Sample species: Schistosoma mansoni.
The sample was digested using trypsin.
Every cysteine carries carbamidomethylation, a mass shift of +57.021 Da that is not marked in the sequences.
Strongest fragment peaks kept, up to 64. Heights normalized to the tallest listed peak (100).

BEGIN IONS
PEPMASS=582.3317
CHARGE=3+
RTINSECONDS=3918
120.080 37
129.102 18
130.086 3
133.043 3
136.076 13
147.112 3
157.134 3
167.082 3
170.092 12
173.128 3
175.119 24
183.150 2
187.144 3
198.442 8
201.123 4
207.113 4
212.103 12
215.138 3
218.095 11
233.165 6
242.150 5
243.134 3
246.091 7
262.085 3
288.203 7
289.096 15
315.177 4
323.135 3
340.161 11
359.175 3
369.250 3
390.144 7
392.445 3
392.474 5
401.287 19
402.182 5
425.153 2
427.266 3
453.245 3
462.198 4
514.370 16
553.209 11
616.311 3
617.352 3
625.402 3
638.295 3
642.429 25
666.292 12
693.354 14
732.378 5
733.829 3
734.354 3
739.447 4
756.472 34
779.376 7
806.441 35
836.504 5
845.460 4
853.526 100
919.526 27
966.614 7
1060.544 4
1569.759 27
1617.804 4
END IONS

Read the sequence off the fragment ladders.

Since the precursor at m/z 582.3317 has charge 3+, its neutral mass is 1743.973 Da.

y series read C-terminus first; origin at water plus a proton (19.018):
y1 175.119: +156.101 = R
y2 288.203: +113.084 = L/I
y3 401.287: +113.084 = L/I
y4 514.370: +113.083 = L/I
y5 642.429: +128.059 = Q
y6 756.472: +114.043 = N
y7 853.526: +97.054 = P
y8 966.614: +113.088 = L/I
From: last y ion; to: whole peptide (MH+); difference: 778.37 = a gap (residues unknown)

b series, N-terminal residue first, counted from a proton (1.007):
b ion 425.153: +424.146 = a gap (residues unknown)
b ion 553.209: +128.056 = Q
b ion 666.292: +113.083 = L/I
b ion 779.376: +113.084 = L/I

What the steps support is [424.146 Da]QLLLPNQLLLR; they leave the rest open. Read L as L or I.

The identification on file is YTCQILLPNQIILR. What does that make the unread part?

424.146: YTC[+57.0215], 424.142 by calculation
The peptide's calculated mass is 1743.971 Da.

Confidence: near certain, 99%
Matched peaks:
| m/z | ion |
|---|---|
| 175.119 | y1+ |
| 288.203 | y2+ |
| 401.287 | y3+ |
| 514.370 | y4+ |
| 642.429 | y5+ |
| 756.472 | y6+ |
| 853.526 | y7+ |
| 427.266 | y7++ |
| 966.614 | y8+ |
| 425.153 | b3+ |
| 553.209 | b4+ |
| 666.292 | b5+ |
| 779.376 | b6+ |
| 625.402 | y5-NH3+ |
| 739.447 | y6-NH3+ |
| 836.504 | y7-NH3+ |
| 638.295 | a5+ |
| 212.103 | PN internal |
| 242.150 | QI internal |
| 262.085 | TC internal |
| 289.096 | CQ internal |
| 340.161 | PNQ internal |
| 390.144 | TCQ internal |
| 402.182 | CQI internal |
| 453.245 | LPNQ internal |
| 133.043 | Imm-C(cam) |
| 136.076 | Imm-Y |